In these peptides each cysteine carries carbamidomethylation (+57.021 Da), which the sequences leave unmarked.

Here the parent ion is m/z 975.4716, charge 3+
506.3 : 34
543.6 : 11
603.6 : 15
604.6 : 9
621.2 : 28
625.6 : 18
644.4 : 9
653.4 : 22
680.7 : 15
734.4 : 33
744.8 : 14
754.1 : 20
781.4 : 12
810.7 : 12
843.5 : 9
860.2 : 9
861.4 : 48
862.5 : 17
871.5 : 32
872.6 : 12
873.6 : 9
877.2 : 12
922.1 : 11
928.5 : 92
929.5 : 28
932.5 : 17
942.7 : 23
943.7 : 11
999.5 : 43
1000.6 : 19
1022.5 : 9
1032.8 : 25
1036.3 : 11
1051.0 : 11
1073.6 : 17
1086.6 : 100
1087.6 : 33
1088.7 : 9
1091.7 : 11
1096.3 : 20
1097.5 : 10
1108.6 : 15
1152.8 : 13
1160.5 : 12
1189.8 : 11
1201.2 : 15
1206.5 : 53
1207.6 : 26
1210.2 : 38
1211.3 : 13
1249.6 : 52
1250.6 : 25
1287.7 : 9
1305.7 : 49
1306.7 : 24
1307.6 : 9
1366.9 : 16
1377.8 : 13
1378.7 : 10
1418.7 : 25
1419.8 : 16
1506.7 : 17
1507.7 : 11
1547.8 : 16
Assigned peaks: 506.3 is y4, 621.2 is y5, 653.4 is b11^2+, 734.4 is y6, 754.1 is y13^2+, 810.7 is y14^2+, 843.5 is b7-H2O, 860.2 is y15^2+, 861.4 is b7, 862.5 is b7 isotope, 871.5 is y7, 872.6 is y7 isotope, 928.5 is y8, 929.5 is y8 isotope, 932.5 is a8 or y24^3+, 999.5 is y9, 1000.6 is y9 isotope, 1032.8 is y18^2+, 1086.6 is y10, 1087.6 is y10 isotope, 1091.7 is b9, 1096.3 is b19^2+, 1152.8 is b20^2+, 1201.2 is b21-H2O^2+, 1206.5 is b10, 1207.6 is b10 isotope, 1210.2 is b21^2+, 1249.6 is y11, 1250.6 is y11 isotope, 1305.7 is b11, 1306.7 is b11 isotope, 1377.8 is y12, 1378.7 is y12 isotope, 1418.7 is b12, 1419.8 is b12 isotope, 1506.7 is y13, 1507.7 is y13 isotope, 1547.8 is b13
Plausible peptides:
#1 ESLRPYDVMDVIEQYSAGHLDMLSR | 0.99
Molecular formula: C126H198N34O42S2 | Calculated monoisotopic mass: 2923.3844 Da | Precursor error: +2.9 ppm | Explained intensity: 77%

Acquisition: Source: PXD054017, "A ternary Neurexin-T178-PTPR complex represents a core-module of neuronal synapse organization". The study covers Mus musculus and Rattus norvegicus. The sample: material: brain membrane fraction; treatment: affinity purification with anti-NRX1-3; method: Orbitrap Elite, CID top10. Digest: trypsin. The data were collected using CID fragmentation. MS2 resolution: low (0.5 m/z tolerance).